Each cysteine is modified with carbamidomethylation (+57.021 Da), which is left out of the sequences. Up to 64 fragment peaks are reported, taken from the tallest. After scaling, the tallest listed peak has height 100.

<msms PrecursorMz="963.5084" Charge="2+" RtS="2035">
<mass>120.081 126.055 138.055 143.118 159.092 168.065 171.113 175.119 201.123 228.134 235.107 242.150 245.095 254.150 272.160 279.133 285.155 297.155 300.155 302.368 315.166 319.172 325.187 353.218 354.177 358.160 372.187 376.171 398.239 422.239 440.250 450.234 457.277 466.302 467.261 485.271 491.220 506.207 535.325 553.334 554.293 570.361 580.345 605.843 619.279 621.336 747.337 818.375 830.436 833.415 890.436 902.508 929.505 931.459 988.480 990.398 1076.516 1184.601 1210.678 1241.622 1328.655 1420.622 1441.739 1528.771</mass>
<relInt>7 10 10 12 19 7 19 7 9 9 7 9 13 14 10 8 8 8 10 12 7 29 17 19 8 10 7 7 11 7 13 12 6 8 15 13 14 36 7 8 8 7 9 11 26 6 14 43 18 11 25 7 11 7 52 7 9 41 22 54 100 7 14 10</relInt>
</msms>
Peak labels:
y1	175.119
y3	319.172
y5	491.220
y7	619.279
y8	747.337
y9	818.375
y10	931.459
y11	988.480
y13	1184.601
y14	1241.622
y15	1328.655
y16	1441.739
y17	1528.771
b2	171.113
b4	398.239
b5	485.271
b5-H2O	467.261
b6-H2O	580.345
a2	143.118
a5	457.277
SI internal	201.123
LN internal	228.134
GIA internal	242.150
GPV internal	254.150
GLN internal	285.155
LNS-H2O internal	297.155
LNS internal	315.166
GLNS internal	372.187
Proposed sequence: LGLNSISGPVGIAQGAGDSGR [99%]
Modifications: none
Monoisotopic mass: 1924.9967 Da
Precursor neutral mass: 1925.002 Da

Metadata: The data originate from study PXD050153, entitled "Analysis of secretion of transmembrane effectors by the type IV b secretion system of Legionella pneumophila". Sample: Legionella pneumophila. Proteins were cut into peptides with trypsin. Spectra were acquired by HCD fragmentation; the instrument was Q Exactive.